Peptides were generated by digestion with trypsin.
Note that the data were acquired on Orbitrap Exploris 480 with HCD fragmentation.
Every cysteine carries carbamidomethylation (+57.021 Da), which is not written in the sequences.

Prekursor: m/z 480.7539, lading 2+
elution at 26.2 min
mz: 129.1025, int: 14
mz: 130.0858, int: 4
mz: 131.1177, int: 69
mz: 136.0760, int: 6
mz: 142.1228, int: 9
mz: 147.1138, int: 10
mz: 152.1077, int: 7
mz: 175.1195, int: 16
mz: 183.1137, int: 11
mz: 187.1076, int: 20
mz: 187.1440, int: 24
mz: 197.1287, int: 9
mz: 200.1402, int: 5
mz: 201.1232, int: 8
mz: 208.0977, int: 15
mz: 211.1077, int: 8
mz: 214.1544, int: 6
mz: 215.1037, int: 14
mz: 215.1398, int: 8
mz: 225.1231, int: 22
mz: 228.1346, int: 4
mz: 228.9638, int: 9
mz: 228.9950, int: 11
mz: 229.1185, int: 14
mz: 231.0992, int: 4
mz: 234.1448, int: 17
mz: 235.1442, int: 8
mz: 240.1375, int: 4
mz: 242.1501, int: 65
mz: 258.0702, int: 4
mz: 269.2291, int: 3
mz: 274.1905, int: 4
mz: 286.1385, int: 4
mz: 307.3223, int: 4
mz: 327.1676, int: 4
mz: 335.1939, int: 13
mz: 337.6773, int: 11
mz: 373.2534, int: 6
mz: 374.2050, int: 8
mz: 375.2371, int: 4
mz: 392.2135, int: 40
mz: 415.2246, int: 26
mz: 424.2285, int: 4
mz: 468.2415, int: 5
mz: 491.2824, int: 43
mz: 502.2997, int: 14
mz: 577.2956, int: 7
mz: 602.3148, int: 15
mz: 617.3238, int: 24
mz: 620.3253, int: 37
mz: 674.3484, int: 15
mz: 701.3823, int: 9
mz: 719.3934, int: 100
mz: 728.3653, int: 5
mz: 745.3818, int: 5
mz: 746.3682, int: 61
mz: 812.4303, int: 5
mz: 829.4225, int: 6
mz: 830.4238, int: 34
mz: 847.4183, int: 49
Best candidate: LTEDEVVR
Est. probability: 0.99
Alternatives: -
Mods: none
Formula: C40H69N11O16
Theoretical neutral mass: 959.4924 Da
Precursor error: +0.9 ppm
Intensity explained: 22%
Backbone bonds with an ion: 7 of 7
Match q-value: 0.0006
Order not fixed by the main ion series: none
Fragment assignments: y(1) (175.12); a(2) (187.14); b(2)-H2O (197.13); b(2) (215.14); y(2) (274.19); y(3) (373.25); y(4) (502.30); y(5) (617.32); y(6)-H2O (728.37); y(6) (746.37); y(7) (847.42)